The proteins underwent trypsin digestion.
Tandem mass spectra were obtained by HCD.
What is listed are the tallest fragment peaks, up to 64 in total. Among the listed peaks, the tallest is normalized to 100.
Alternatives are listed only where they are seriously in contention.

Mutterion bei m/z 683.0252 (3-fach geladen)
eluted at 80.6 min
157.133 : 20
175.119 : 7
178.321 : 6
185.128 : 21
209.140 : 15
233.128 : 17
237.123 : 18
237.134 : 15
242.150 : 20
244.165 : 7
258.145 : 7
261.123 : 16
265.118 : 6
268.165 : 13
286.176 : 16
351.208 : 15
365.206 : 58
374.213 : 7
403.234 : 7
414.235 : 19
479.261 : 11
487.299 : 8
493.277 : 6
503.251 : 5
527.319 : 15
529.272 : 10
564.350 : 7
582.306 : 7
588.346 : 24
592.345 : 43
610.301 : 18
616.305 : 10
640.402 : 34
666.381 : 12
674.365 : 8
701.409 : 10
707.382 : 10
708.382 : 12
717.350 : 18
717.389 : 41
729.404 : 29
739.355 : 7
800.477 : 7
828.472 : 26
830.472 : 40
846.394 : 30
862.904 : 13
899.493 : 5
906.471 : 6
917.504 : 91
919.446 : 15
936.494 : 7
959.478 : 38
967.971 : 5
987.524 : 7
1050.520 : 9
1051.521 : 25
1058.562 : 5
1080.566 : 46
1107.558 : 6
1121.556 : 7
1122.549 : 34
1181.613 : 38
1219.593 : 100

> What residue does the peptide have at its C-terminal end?
R = arginine.

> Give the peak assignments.
ion	m/z
y1	175.12
a2	209.14
b2	237.13
b6 2+	365.21
b4	479.26
int(IELH)	493.28
int(PYLE)	503.25
y4	529.27
a5	564.35
b5	592.35
y10 2+	610.30
y5	616.31
a6	701.41
b12-H2O 2+	707.38
y6	717.35
b6	729.40
a7	800.48
b7	828.47
y7	846.39
y8	959.48
y9	1122.55
y10	1219.59

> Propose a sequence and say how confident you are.
1. HVIELHVPYLETSPQER, probability 0.98

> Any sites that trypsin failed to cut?
No missed sites.

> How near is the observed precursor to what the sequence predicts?
Against the calculated m/z of 683.0251, the error is +0.2 ppm.

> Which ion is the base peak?
m/z 1219.593 corresponds to y10, i.e. the last 10 residues (PYLETSPQER), charge 1+.